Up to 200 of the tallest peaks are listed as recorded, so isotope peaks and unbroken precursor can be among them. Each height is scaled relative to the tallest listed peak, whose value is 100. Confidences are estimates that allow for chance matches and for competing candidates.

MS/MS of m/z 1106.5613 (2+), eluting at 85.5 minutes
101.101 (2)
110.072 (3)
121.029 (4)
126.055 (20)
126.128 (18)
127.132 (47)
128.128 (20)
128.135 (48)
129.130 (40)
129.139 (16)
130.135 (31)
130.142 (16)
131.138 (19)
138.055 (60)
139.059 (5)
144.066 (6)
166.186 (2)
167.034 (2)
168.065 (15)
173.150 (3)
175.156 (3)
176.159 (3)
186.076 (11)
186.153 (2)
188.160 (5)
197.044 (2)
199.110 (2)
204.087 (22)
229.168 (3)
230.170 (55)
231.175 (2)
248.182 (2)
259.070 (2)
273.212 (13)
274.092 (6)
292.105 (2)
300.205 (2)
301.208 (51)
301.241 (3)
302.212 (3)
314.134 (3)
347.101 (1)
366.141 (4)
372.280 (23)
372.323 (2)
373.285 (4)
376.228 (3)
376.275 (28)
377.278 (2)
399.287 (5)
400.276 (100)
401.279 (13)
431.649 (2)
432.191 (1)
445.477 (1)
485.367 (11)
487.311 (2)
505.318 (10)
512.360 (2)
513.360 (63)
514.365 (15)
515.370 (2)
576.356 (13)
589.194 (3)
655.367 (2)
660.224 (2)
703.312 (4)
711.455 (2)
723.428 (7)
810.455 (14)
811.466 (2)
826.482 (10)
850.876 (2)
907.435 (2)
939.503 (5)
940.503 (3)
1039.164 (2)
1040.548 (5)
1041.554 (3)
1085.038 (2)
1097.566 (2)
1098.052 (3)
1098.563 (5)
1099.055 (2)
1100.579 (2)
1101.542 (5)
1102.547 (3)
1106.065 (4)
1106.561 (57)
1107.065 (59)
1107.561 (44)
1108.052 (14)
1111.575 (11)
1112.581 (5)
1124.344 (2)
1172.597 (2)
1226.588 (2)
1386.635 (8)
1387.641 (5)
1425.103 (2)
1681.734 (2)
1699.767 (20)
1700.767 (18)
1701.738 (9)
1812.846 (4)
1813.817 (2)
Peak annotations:
- y(1), 376.275
- y(2), 505.318
- y(3), 576.356
- y(4), 723.428
- y(5), 810.455
- y(6), 939.503
- y(7), 1040.548
- y(8), 1111.575
- y(10), 1386.635
- y(13), 1699.767
- y(14), 1812.846
- b(1), 301.208
- b(2), 400.276
- b(3), 513.360
- b(5), 711.455
- b(6), 826.482
- b(8), 1101.542
- b(9), 1172.597
- y(2)-H2O, 487.311
- y(13)-H2O, 1681.734
- a(1), 273.212
- a(2), 372.280
- a(3), 485.367
- precursor-H2O^2, 1097.566
- precursor-NH3^2, 1098.052
- precursor^2, 1106.561
- PT internal, 199.110
- PTD internal, 314.134
- C[Carbamidomethyl]DA internal, 347.101
- PTDC[Carbamidomethyl]D internal, 589.194
- cleaved tag, 230.170
- tag reporter, 126.128
- tag reporter, 127.132
- tag reporter, 128.128
- tag reporter, 128.135
- tag reporter, 129.130
- tag reporter, 129.139
- tag reporter, 130.135
- tag reporter, 130.142
- tag reporter, 131.138
- cleaved tag iso1, 231.175
- b(1) iso1, 302.212
- a(2) iso1, 373.285
- y(1) iso1, 377.278
- b(2) iso1, 401.279
- b(3) iso1, 514.365
- b(3) iso2, 515.370
- y(6) iso1, 940.503
- y(7) iso1, 1041.554
- precursor-NH3^2 iso1, 1098.563
- b(8) iso1, 1102.547
- precursor^2 iso1, 1107.065
- precursor^2 iso2, 1107.561
- y(8) iso1, 1112.581
- y(10) iso1, 1387.641
- y(13) iso1, 1700.767
Assignment: [TMT6plex]-AVIPTDC[Carbamidomethyl]DATESFAEK[TMT6plex]
Assignment confidence: confident, 99%
Modified residues: a TMT 6/10/11-plex tag on the N-terminus, carbamidomethylation on C7 and a TMT 6/10/11-plex tag on K16
Elemental formula: C90[13C]8H156N20[15N]2O33S
Monoisotopic mass: 2211.1135 Da
Precursor error: -2.5 ppm
Share of listed intensity explained: 78%
Backbone bonds with an ion: 13 of 15
Specificity: one end was not made by the enzyme
Order taken from the database: P4-T5, C7-D8

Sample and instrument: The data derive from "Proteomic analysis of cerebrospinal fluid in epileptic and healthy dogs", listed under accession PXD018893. This sample is of Canis lupus familiaris origin. Conditions of this sample: material: cerebrospinal fluid. Cleaved with trypsin. Data were collected on Q Exactive Plus.